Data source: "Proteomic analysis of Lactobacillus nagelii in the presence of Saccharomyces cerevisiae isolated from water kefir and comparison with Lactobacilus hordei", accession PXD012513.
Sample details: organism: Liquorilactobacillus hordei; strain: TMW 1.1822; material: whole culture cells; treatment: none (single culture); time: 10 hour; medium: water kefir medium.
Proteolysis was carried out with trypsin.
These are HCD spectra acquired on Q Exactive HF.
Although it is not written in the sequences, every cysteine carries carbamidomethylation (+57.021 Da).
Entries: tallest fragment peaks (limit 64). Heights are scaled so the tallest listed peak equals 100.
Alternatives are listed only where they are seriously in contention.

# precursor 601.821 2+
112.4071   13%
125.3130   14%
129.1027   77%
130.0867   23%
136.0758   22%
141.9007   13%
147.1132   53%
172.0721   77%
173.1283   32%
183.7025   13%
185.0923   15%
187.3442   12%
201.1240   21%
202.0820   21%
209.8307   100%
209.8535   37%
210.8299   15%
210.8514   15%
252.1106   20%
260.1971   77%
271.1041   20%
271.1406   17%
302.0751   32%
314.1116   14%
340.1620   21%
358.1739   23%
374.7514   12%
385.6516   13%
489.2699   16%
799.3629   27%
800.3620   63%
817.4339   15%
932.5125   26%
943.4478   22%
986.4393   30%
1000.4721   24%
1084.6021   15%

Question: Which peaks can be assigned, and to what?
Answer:
y1+ +K	147.1132
y2+ +L	260.1971
y4+ +ND	489.2699
y8+	932.5125
b2+ +GN	172.0721
b3+ +V	271.1406
b4+ +S	358.1739
b9+	943.4478
y1-H2O+	129.1027
y1-NH3+	130.0867
b4-H2O+	340.1620

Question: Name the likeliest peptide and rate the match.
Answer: GNVSIKDNDLK
P(correct): 99%

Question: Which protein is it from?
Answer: Foldase protein PrsA (prsA, A0A3Q8D0P3, Liquorilactobacillus nagelii), residues 271 to 281; number of other genes with the same peptide: 1.

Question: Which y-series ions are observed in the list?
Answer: y1, y2, y4 and y8.

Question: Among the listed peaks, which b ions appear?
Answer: b2, b3, b4 and b9.

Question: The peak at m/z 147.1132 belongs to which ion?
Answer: The ion observed at m/z 147.1132 is y1+. It represents the last residue (K), charge 1+.